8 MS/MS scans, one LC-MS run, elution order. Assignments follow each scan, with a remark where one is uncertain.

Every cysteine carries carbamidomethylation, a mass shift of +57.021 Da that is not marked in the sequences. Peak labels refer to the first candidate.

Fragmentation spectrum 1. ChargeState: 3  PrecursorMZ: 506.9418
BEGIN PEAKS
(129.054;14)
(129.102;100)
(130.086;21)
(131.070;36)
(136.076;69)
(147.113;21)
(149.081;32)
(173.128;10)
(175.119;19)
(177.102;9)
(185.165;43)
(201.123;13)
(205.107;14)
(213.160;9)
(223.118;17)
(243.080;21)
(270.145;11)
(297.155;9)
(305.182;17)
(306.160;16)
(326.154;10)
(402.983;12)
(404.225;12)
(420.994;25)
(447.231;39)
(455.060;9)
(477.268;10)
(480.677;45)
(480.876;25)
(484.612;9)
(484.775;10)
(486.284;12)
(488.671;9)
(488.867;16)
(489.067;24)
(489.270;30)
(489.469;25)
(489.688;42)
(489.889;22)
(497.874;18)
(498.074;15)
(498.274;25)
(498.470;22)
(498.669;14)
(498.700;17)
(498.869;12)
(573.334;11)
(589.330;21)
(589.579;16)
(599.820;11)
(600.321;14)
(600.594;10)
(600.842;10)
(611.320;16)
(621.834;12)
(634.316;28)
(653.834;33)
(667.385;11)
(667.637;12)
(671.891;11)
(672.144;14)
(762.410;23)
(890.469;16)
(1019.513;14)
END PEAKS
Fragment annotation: y1 = 175.119 | a2 = 185.165 | b2 = 213.160 | y4 = 404.225 | b9-H2O++ = 484.775 | y6 = 634.316 | y12++ = 653.834 | y7 = 762.410 | y8 = 890.469 | y9 = 1019.513
Leading candidate: VISSIEQKTEASAR
Chance of being right: 0.99
Competing matches: none
Precursor error: -0.9 ppm; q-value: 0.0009

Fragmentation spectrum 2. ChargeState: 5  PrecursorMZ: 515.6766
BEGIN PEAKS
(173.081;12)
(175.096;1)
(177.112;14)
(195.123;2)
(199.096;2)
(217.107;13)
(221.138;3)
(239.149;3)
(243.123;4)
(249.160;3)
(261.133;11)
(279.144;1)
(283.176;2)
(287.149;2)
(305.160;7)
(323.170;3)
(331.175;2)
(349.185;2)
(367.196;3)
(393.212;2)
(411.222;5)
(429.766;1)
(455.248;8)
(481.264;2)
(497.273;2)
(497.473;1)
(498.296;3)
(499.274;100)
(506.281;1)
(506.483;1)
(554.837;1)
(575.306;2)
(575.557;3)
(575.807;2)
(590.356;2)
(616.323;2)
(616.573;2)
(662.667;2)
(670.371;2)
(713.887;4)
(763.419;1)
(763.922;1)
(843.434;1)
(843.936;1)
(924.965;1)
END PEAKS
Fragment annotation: a2 = 249.160 | y7++ = 429.766 | y8++ = 498.296 | y9++ = 554.837 | y10++ = 590.356 | y16+++ = 662.667 | y11++ = 670.371 | y12++ = 713.887 | y13++ = 763.419 | y13++ 13C = 763.922 | y14++ = 843.434 | y14++ 13C = 843.936 | y15++ = 924.965
Leading candidate: LYAKLHYCVSCAIHSKVVRNR
Chance of being right: 0.90
Competing matches: none
Precursor error: -0.2 ppm; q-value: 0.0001; Taxon: Drosophila melanogaster

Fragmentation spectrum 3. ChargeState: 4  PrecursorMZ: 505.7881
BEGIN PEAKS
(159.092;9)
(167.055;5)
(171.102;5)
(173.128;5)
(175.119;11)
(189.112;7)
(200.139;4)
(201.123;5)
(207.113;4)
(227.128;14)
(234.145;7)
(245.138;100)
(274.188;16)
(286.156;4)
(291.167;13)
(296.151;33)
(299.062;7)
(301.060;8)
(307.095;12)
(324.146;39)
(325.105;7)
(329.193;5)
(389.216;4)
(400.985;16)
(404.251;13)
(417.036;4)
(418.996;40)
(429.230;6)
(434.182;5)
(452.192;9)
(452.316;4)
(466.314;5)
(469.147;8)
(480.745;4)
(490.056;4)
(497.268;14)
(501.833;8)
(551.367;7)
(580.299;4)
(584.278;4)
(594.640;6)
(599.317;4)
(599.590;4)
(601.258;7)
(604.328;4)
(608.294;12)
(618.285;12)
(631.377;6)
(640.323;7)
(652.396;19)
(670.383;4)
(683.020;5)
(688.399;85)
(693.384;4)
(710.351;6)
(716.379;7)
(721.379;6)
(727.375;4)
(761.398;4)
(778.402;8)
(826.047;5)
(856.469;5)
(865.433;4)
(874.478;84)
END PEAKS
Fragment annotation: y1 = 175.119 | y2 = 274.188 | y3 = 389.216 | b8++ = 466.314 | b9++ = 501.833 | b10++ = 551.367 | y5-NH3 = 601.258 | y5 = 618.285 | b12++ = 652.396
Leading candidate: AIRKLLHVAVSDVNDDVR
Chance of being right: 0.90
Competing matches: none
Precursor error: +0.4 ppm; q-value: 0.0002; Taxon: Drosophila melanogaster
Probable co-eluting peptide: HWGGGILGSK/2 at m/z 506.27, with y2 = 234.145 | y3 = 291.167 | b2 = 324.146 | y4 = 404.251 | b6 = 608.294 | y7 = 631.377 | y8 = 688.399 | b7 = 721.379 | b8 = 778.402 | b9 = 865.433 | y9 = 874.478

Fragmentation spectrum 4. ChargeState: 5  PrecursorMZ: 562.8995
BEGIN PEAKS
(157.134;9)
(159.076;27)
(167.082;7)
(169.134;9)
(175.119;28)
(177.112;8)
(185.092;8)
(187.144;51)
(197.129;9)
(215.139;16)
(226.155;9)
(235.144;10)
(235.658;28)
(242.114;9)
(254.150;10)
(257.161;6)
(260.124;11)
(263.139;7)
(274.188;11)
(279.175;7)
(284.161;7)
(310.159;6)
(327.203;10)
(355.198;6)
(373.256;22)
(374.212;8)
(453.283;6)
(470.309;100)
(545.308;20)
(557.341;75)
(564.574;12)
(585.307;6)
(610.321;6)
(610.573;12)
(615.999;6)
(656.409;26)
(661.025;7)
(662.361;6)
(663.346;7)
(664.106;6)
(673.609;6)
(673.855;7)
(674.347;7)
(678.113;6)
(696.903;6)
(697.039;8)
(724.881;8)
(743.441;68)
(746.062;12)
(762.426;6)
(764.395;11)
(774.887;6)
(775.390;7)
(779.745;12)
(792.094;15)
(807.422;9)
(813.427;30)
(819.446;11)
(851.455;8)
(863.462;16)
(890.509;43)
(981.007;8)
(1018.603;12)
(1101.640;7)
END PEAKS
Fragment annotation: b2 = 159.076 | internal-SP-H2O = 167.082 | internal-PV-CO = 169.134 | y1 = 175.119 | internal-SP = 185.092 | internal-TI-CO = 187.144 | internal-PV = 197.129 | internal-TI = 215.139 | y4++ = 235.658 | b3-H2O = 242.114 | y2-NH3 = 257.161 | b3 = 260.124 | y2 = 274.188 | y5++ = 279.175 | internal-VSP = 284.161 | b4-H2O = 355.198 | y3 = 373.256 | y4-NH3 = 453.283 | y4 = 470.309 | y5 = 557.341 | y16+++ = 615.999 | y6 = 656.409 | y12++ = 696.903 | y18+++ = 697.039 | y7 = 743.441 | y19+++ = 746.062 | y13++ = 762.426 | y20+++ = 779.745 | y14++ = 819.446 | y8 = 890.509 | y17++ = 981.007 | y9 = 1018.603 | y10-CH4SO = 1101.640
Leading candidate: TGTITTFKDAHNMKVM[Oxidation]KFSVSPVVR
Chance of being right: 0.85
Competing matches: TGTITTFKDAHNM[Oxidation]KVMKFSVSPVVR - 0.10
Precursor error: -0.3 ppm; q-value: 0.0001; Taxon: Drosophila melanogaster

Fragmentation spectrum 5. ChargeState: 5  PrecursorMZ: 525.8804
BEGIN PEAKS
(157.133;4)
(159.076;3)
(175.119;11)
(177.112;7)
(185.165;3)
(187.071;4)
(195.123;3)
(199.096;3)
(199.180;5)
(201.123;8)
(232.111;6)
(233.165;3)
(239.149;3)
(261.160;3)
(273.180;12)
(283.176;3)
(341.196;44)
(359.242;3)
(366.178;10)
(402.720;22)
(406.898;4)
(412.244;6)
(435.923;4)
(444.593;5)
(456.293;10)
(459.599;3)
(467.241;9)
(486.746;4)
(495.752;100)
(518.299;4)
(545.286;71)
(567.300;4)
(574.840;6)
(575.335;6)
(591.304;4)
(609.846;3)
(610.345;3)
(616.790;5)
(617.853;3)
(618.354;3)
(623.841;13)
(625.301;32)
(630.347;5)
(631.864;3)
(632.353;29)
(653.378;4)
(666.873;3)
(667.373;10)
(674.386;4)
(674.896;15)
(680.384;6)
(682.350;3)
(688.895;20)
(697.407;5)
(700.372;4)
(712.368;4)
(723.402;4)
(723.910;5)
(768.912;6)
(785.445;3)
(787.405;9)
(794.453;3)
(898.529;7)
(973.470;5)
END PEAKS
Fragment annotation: internal-GE-CO = 159.076 | y1 = 175.119 | internal-GE = 187.071 | a2 = 201.123 | y4++ = 273.180 | b3 = 366.178 | y7++ = 402.720 | b11+++ = 459.599 | y8++ = 467.241 | y9-H2O++ = 486.746 | y9++ = 495.752 | y10++ = 545.286 | b9++ = 575.335 | y11-NH3++ = 616.790 | b10-NH3++ = 623.841 | y11++ = 625.301 | b10++ = 632.353 | b11-NH3++ = 680.384 | b11++ = 688.895 | y6-NH3 = 700.372 | b12++ = 768.912 | y7-NH3 = 787.405 | y9-NH3 = 973.470
Leading candidate: DLHIRKLCLNICVGESGDRLTR
Chance of being right: 0.90
Competing matches: none
Precursor error: +0.6 ppm; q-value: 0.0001; Taxon: Drosophila melanogaster

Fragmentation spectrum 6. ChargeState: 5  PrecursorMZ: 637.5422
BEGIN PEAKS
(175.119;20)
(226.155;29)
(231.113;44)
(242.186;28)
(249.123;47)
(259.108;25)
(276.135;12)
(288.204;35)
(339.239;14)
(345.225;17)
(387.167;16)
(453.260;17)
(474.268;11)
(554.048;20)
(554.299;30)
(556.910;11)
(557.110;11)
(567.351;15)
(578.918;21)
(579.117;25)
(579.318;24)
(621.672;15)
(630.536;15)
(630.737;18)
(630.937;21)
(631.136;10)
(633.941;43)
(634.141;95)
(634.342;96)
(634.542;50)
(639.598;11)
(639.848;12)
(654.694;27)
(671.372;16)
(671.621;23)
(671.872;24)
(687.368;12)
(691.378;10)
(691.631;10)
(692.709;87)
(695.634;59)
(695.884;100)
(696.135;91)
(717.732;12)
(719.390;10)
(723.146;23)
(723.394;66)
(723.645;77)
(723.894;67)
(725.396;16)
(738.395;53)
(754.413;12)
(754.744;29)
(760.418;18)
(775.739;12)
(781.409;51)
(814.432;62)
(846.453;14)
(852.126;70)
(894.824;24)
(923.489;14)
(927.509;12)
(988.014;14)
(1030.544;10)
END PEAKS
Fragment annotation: y1 = 175.119 | a2 = 249.123 | b2-H2O = 259.108 | y2 = 288.204 | internal-PKL = 339.239 | y3 = 345.225 | b3-H2O = 387.167 | y4 = 474.268 | internal-PKLVE = 567.351 | y16+++ = 621.672 | parent-H2O^5 = 633.941 | parent-NH3^5 = 634.141 | parent-NH3^5 13C = 634.342 | parent-NH3^5 13C2 = 634.542 | y17+++ = 654.694 | y18+++ = 692.709 | b18+++ = 717.732 | b6-H2O = 725.396 | y19+++ = 738.395 | y20+++ = 781.409 | y21+++ = 814.432 | y22+++ = 852.126 | y23+++ = 894.824 | y16-NH3++ = 923.489
Leading candidate: EFQPKLVEHNVSIFVRRAGPNYQEGLR
Chance of being right: 0.99
Competing matches: none
Precursor error: +0.3 ppm; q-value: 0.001

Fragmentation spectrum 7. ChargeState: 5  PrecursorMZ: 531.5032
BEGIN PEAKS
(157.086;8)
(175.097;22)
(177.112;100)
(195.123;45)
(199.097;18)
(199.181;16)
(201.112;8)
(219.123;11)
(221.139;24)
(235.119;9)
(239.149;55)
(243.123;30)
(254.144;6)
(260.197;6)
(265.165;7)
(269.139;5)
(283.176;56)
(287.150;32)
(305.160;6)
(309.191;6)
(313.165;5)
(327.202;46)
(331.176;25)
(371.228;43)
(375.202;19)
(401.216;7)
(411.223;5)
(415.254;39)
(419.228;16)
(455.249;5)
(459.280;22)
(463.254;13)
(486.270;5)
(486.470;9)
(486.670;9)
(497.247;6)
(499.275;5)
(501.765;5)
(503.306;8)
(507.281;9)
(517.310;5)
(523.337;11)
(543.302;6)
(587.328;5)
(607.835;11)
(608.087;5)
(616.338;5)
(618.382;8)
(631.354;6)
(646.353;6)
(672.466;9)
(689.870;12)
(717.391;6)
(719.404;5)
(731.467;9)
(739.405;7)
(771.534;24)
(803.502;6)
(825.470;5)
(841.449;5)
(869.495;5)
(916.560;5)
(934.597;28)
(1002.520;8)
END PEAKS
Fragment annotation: a2 = 199.181 | y3-NH3++ = 201.112 | y3-NH3 = 401.216 | y11+++ = 411.223 | y22^5 = 486.270 | y22^5 13C = 486.470 | y22^5 13C2 = 486.670 | y9++ = 501.765 | y4 = 517.310 | y11++ = 616.338 | y5 = 646.353 | y12++ = 689.870 | y6 = 717.391 | y13++ = 739.405 | y15++ = 841.449 | y9 = 1002.520
Leading candidate: LLPHIKGNVGFVFTKGDLAEVRDK
Chance of being right: 0.90
Competing matches: none
Precursor error: +1.7 ppm; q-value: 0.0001; Taxon: Drosophila melanogaster

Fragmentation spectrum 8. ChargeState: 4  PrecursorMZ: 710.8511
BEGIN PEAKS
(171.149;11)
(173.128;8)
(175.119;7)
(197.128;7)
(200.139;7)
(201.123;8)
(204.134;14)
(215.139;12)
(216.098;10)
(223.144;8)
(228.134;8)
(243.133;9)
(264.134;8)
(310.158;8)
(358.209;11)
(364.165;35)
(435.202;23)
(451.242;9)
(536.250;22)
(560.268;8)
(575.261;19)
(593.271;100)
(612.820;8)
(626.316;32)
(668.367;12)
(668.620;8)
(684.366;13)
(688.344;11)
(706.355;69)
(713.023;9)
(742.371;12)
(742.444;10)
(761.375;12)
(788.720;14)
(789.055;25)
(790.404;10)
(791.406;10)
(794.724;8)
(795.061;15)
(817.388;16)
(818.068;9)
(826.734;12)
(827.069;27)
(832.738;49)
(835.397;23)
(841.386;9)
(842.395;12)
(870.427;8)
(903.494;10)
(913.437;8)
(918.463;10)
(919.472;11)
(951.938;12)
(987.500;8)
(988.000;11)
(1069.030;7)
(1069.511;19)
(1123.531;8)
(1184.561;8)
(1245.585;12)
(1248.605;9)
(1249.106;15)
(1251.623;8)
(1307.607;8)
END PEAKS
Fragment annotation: a2 = 171.149 | y2-H2O = 200.139 | y2-NH3 = 201.123 | parent-H2O++++ = 706.355 | y7 = 841.386 | y16++ = 951.938 | y9 = 1069.511 | y11 = 1307.607
Leading candidate: VVHAKGAGAFGYFEVTHDITQYCAAK
Chance of being right: 0.60
Competing matches: none

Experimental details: The sample comes from Drosophila melanogaster. TurboID proximity labeling in Drosophila ovaries was used to map the proximal proteome of the piRNA biogenesis endoribonuclease Zucchini (Zuc). Biotinylated peptides from ovaries expressing Zuc-TurboID were compared with a control TurboID construct, here a nuclear export signal (NES) TurboID. Conditions of this sample: material: ovary; genotype: transgenic Zucchini-TurboID; treatment: bait: Zucchini-TurboID; extract: streptavidin-enriched biotinylated peptides. The digesting enzyme was trypsin. Mass spectrometer: Orbitrap Eclipse. Fragmentation method: HCD.